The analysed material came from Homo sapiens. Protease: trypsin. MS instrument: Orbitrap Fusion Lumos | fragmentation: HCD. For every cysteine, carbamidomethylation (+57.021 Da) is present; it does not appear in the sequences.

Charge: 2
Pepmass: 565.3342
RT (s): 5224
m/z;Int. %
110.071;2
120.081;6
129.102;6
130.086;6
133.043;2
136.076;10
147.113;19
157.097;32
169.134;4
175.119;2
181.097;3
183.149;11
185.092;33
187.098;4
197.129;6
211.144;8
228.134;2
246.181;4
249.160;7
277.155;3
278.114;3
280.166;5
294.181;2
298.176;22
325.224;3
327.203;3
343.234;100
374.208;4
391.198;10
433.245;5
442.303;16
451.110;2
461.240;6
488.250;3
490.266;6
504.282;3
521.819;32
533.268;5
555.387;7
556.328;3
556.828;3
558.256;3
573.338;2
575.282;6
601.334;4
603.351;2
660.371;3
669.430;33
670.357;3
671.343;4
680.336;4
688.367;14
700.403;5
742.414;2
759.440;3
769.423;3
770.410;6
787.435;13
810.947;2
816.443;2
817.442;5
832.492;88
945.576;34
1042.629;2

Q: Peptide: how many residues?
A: A total of 10 residues.

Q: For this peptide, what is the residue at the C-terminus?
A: K = lysine.

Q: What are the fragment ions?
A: 129.102 y1-H2O, 130.086 y1-NH3, 136.076 immonium Y, 147.113 y1, 157.097 a2, 169.134 internal VP-CO, 183.149 internal PI-CO, 185.092 b2, 197.129 internal VP, 211.144 internal PI, 228.134 internal NL, 246.181 y2, 249.160 internal IY-CO, 277.155 internal IY, 278.114 internal YN, 280.166 b3-H2O, 298.176 b3, 325.224 y3-H2O, 327.203 internal NLV, 343.234 y3, 374.208 internal PIY, 391.198 internal IYN, 433.245 a4, 442.303 y4, 461.240 b4, 488.250 internal PIYN, 490.266 internal YNLV, 504.282 internal IYNL, 521.819 y9++, 555.387 y5, 556.328 precursor-H2O++, 556.828 precursor-H2O++ isotope, 558.256 b5-NH3, 575.282 b5, 601.334 internal PIYNL, 660.371 a6, 669.430 y6, 670.357 b6-H2O, 671.343 b6-NH3, 688.367 b6, 700.403 internal PIYNLV, 759.440 a7, 769.423 b7-H2O, 770.410 b7-NH3, 787.435 b7, 832.492 y7, 945.576 y8, 1042.629 y9

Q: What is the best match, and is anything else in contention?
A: SPIYNLVPVK
Confidence in the match: confident

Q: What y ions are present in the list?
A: y1, y2, y3, y4, y5, y6, y7, y8 and y9.

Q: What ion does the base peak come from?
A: You are looking at y3 at m/z 343.234, which corresponds to the last 3 residues (PVK), charge 1+.

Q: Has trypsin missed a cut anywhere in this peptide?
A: Zero.